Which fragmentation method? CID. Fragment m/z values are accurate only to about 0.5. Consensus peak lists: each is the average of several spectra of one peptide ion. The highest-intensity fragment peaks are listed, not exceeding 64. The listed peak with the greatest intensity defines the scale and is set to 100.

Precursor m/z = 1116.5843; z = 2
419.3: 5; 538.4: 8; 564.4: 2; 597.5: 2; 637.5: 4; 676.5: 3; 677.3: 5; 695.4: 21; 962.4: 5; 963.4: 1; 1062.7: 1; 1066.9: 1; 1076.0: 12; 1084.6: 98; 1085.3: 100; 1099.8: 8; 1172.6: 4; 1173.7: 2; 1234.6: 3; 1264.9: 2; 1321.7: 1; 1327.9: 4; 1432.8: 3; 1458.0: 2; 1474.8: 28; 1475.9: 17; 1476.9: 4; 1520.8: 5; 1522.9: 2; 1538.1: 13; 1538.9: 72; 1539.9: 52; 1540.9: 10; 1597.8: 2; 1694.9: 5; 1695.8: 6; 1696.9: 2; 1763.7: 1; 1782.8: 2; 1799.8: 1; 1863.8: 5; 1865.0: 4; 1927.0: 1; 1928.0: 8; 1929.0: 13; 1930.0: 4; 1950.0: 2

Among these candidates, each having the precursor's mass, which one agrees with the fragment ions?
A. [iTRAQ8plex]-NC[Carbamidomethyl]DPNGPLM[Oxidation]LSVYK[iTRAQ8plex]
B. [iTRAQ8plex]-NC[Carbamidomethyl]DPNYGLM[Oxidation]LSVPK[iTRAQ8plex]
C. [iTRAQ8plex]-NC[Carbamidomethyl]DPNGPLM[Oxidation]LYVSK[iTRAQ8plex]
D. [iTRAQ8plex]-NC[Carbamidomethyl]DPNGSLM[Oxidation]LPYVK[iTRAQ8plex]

C, [iTRAQ8plex]-NC[Carbamidomethyl]DPNGPLM[Oxidation]LYVSK[iTRAQ8plex].

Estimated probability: 99%
Annotation: 419.3: b1; 538.4: y2; 637.5: y3; 676.5: b3-H2O; 677.3: b3-NH3; 962.4: b6; 963.4: b6 isotope; 1172.6: b8; 1327.9: y9; 1432.8: b10; 1520.8: y11-H2O; 1538.9: y11; 1539.9: y11 isotope; 1694.9: b12; 1695.8: b12 isotope